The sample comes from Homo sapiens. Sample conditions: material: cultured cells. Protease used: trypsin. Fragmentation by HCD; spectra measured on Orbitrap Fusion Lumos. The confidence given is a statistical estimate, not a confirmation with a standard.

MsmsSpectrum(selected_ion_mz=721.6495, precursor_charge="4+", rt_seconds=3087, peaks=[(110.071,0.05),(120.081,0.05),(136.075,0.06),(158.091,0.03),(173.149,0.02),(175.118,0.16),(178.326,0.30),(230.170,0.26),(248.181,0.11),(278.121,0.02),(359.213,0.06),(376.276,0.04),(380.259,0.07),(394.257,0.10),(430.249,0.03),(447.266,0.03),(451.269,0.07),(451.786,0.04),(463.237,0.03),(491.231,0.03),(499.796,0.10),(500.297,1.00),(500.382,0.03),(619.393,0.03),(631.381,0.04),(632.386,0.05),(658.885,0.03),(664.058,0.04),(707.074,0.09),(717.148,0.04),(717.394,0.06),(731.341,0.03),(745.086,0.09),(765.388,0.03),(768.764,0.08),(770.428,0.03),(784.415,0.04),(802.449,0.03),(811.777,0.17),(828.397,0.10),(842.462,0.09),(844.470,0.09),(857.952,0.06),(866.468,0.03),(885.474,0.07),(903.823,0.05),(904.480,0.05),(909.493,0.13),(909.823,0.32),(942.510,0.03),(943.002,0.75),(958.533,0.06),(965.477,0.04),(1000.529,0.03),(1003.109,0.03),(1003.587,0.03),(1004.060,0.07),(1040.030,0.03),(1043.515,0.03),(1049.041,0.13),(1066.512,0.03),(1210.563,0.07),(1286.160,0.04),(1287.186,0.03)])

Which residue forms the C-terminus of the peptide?
R, arginine.

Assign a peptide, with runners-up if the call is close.
* [TMT6plex]-EAK[TMT6plex]PN[Deamidated]GIFK[TMT6plex]GSTAENAEYLR: 99%

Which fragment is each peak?
120.081 = imm F, 136.075 = imm Y, 158.091 = y1-NH3, 175.118 = y1, 230.170 = cleaved tag, 359.213 = b1, 394.257 = b3 2+, 430.249 = b2, 451.269 = y3, 500.297 = b5 2+, 658.885 = b8 2+, 664.058 = b13 3+, 707.074 = b14 3+, 717.148 = precursor-H2O 4+, 717.394 = precursor-NH3 4+, 745.086 = b15 3+, 765.388 = y6, 768.764 = b16 3+, 784.415 = y12 2+, 811.777 = b17 3+, 842.462 = y19 3+, 857.952 = y13 2+, 903.823 = b19 3+, 943.002 = y15 2+, 965.477 = y8, 1000.529 = y16 2+, 1040.030 = y17-H2O 2+, 1049.041 = y17 2+, 1066.512 = y9, 1210.563 = y11

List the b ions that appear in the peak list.
b1, b2, b3, b5, b8, b13, b14, b15, b16, b17 and b19.

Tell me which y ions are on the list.
y1, y3, y6, y8, y9, y11, y12, y13, y15, y16, y17 and y19.